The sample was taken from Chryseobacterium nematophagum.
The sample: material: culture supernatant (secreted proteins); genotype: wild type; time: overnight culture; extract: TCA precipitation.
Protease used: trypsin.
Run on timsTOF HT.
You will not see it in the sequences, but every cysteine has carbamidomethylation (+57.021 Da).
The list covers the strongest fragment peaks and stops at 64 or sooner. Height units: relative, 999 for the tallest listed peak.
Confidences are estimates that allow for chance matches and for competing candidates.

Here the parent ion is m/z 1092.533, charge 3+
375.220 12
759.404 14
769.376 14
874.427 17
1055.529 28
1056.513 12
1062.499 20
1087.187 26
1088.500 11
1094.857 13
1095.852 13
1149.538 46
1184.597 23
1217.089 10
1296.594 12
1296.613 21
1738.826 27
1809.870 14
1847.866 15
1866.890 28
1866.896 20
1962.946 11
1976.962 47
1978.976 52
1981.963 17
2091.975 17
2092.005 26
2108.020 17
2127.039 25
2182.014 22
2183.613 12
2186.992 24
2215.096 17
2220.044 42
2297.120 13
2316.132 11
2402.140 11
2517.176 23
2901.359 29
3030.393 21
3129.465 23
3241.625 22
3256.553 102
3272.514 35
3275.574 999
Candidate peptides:
  KYTISSYNVGADPAN(deam)GVQIFSTSDGNNVEVK | 0.85
Formula: C142H219N37O52; Calculated monoisotopic mass: 3274.5630 Da; Bond coverage: 14 of 30; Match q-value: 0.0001; Protein: GEVED domain-containing protein (D1632_15945, A0A3M7LAN5); Location: 1788-1818; Species: Chryseobacterium nematophagum
Peak identities: parent (3275.574), y19 (1976.962), y11 (1149.538), y22 (2220.044), b28 (2901.359), b18 (1866.890), b17 (1738.826), b20 (2127.039), b11 (1184.597), b30 (3129.465), b24 (2517.176), b29 (3030.393), y12 (1296.613), y10 (1062.499), y20 (2091.975), y8 (874.427), y7 (759.404), y14++ (769.376), b22-H2O (2297.120), y3 (375.220), b23 (2402.140), b19-NH3 (1962.946), y24++ (1217.089)